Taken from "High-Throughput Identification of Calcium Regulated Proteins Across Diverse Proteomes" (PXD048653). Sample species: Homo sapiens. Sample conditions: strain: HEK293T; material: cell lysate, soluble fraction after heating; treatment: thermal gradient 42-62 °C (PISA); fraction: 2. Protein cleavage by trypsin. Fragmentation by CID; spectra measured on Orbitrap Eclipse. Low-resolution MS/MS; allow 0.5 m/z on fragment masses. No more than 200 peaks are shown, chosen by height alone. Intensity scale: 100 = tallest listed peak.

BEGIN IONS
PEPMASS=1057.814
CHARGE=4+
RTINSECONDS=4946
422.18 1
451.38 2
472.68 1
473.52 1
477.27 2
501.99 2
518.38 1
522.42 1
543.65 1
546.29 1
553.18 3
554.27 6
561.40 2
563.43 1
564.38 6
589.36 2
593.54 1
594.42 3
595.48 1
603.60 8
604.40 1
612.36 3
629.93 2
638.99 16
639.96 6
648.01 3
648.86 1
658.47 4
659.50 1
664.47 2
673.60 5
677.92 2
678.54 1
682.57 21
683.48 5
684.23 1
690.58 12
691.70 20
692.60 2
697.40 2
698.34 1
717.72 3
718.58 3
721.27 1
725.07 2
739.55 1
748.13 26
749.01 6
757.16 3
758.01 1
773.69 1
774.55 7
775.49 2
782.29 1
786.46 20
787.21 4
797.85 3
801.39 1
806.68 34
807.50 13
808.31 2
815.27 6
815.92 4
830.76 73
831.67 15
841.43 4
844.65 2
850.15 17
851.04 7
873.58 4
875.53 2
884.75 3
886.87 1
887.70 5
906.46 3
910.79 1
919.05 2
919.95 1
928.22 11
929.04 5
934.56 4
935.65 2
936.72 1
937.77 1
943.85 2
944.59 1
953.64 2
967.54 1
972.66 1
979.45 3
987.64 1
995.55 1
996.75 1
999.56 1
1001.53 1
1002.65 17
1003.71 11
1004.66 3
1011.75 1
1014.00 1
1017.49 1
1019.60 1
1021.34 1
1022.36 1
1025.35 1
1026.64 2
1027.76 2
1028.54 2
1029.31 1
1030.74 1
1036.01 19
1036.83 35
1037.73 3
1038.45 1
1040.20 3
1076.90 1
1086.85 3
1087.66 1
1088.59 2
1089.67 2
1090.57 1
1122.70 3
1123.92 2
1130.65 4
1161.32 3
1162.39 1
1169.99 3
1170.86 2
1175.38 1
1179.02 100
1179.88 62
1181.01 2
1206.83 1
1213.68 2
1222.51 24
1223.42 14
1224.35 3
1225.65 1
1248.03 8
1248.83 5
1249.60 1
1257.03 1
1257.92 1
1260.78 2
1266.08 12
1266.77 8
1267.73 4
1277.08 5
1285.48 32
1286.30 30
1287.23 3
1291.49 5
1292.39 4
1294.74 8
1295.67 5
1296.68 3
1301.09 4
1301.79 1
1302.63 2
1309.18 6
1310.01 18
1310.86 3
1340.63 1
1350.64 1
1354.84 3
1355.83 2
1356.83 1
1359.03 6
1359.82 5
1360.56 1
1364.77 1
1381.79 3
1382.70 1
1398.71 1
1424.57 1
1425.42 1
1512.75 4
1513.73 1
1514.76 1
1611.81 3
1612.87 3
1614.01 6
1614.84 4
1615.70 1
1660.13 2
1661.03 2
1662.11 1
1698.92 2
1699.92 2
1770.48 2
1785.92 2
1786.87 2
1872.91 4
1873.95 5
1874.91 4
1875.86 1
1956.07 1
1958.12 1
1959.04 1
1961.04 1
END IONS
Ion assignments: 451.38: y1, 690.58: y4, 1002.65: y7, 1660.13: y10, 830.76: y10++, 1179.02: y17++, 786.46: y17+++, 1266.08: y19++, 1359.03: y21++, 477.27: b2, 564.38: b3, 774.55: b5, 934.56: b6, 1122.70: b8, 1294.74: b10, 1381.79: b11, 691.70: b11++, 1512.75: b12, 1611.81: b13, 806.68: b13++, 850.15: b14++, 1872.91: b16, 1614.01: b26++, 928.22: b16-H2O++, 1266.77: a10, 1222.51: y18++ or y30+++, 1285.48: b23++ or y32+++, 775.49: b5 isotope, 935.65: b6 isotope, 1003.71: y7 isotope, 1295.67: b10 isotope, 1382.70: b11 isotope, 1513.73: b12 isotope, 1612.87: b13 isotope, 1661.03: y10 isotope, 1873.95: b16 isotope
Top hit: [+304.2071]-ATSPLC[+57.0215]TSTASMVSSSPSTPSNIPQK[+304.2071]PSQPAAK[+304.2071]
Chance of being right: 99%
Other possibilities: nothing close
Chemical formula: C162[13C]21H306N42[15N]6O60S2
Calculated mass: 4227.2337 Da
Matched intensity: 43%
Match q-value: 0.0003
From protein: CAP-Gly domain-containing linker protein 1 (CLIP1, P30622)
Position in protein: 145-177
Precursor neutral mass: 4227.227 Da
Order not shown by the fragments: A1-T2, P4-L5, T7-S8, T9-A10, P17-I23, P24-K26, P27-Q29, P30-A32